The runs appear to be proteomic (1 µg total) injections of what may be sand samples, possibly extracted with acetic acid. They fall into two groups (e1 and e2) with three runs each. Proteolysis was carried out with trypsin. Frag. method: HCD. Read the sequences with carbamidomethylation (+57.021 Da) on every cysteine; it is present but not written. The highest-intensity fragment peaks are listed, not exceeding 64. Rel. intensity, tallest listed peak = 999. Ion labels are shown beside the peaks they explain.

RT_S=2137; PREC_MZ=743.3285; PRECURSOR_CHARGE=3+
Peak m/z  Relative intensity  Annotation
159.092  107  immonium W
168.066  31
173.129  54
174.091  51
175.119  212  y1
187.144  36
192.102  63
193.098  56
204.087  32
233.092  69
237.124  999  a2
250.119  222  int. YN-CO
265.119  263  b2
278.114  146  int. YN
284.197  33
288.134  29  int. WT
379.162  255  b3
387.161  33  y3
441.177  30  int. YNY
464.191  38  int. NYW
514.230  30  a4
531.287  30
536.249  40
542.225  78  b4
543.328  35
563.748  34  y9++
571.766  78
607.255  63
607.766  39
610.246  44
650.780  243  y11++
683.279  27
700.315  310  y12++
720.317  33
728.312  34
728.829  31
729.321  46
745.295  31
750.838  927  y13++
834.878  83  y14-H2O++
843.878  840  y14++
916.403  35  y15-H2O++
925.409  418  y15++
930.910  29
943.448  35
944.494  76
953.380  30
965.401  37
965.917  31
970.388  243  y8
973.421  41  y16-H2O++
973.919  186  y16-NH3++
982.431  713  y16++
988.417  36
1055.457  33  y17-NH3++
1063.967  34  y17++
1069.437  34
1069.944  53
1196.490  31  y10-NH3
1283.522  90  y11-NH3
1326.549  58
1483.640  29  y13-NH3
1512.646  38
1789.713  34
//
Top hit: TYNYWTVSSRPENNEN[-17.0265]DR [35%] / TYNYWTVSSRPEN[-17.0265]NENDR [15%] / TYNYWTVSSRPENN[-17.0265]ENDR [15%]
Positional isomers that this scan does not fully resolve.
Neutral mass: 2226.964 Da